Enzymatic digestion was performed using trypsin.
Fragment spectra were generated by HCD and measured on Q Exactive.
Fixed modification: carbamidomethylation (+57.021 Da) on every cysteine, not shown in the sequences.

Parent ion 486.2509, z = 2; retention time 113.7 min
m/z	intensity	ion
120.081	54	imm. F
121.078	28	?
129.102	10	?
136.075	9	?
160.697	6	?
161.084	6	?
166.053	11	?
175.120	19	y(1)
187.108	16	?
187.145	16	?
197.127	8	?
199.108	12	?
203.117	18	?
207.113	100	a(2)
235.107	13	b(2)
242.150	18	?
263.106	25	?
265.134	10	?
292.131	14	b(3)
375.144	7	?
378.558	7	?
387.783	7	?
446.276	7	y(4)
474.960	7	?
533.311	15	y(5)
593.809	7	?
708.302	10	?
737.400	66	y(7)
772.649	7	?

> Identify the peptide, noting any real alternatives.
SFGFSGTLR
Confidence in the match: firm
Close rivals: -

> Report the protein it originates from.
Tr-type G domain-containing protein (LOC112284808, A9U245), residues 778 to 786 (other genes whose proteins hold it: 1).

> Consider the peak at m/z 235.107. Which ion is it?
m/z 235.107 is labelled b(2), which refers to the first 2 residues (SF), charge 1+.